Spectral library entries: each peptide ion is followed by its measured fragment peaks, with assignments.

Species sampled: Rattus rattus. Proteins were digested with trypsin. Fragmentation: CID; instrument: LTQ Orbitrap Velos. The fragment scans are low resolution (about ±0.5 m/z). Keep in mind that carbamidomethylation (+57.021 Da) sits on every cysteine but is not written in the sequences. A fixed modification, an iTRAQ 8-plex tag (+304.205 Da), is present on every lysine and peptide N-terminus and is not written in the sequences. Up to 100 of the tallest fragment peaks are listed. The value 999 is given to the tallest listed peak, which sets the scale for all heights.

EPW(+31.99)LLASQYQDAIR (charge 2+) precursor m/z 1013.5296
[316.2,18]
[359.3,91] y3
[360.5,13] y3 13C
[406.3,19]
[429.4,17]
[433.3,33]
[434.3,530] b1
[435.3,63] b1 13C
[474.4,20] y4
[531.3,18]
[548.4,16]
[602.5,23] y5
[644.4,10]
[749.5,30] b3
[765.5,62] y6
[766.6,26] y6 13C
[797.7,15]
[834.6,39] a4
[862.5,67] b4
[863.6,18] b4 13C
[876.6,23] y7-NH3
[877.6,11] y7-NH3 13C
[893.5,40] y7
[894.5,15] y7 13C
[933.3,11]
[947.6,16]
[957.6,11]
[962.6,16]
[963.6,10]
[975.6,100] b5
[976.6,37] b5 13C
[977.6,13]
[980.6,200] y8
[981.6,88] y8 13C
[982.5,15]
[1033.6,12]
[1034.6,10]
[1046.7,65] b6
[1047.7,29] b6 13C
[1051.6,221] y9
[1052.6,100] y9 13C
[1053.5,13]
[1115.8,12]
[1133.7,24] b7
[1164.7,163] y10
[1165.7,83] y10 13C
[1166.6,12]
[1234.4,21]
[1235.6,12]
[1243.6,11]
[1261.8,18] b8
[1262.7,16] b8 13C
[1277.7,55] y11
[1278.6,31] y11 13C
[1418.7,10]
[1478.7,126] y12-NH3
[1479.7,93] y12-NH3 13C
[1480.8,21]
[1552.8,14]
[1553.8,11]
[1574.8,25] y13-H2O
[1575.8,45] y13-NH3
[1576.7,21] y13-NH3 13C
[1592.8,999] y13
[1593.7,936] y13 13C
[1594.8,252]
[1665.8,14]
[1666.7,11]
[1667.8,66] b11
[1668.8,65] b11 13C
[1669.7,21]
[1703.8,57]
[1704.7,55]
[1705.7,22]
[1721.8,336] b12-NH3
[1722.8,284] b12-NH3 13C
[1723.8,82]
[1738.8,18]
[1804.9,18]
[1805.8,27]
[1806.9,23]
[1807.9,71]
[1808.9,51]
[1809.8,13]
[1851.9,28] b13
[1853.0,23] b13 13C
[1862.1,12]
[1863.9,13]
[1865.0,13]
[1866.1,11]
[1867.0,23]
[1879.1,16]
[1880.2,20]
[1881.1,13]
[1882.1,23]
[1883.1,22]
[1884.1,30]
[1885.0,27]
[1886.1,20]
Reliability: very likely, 90%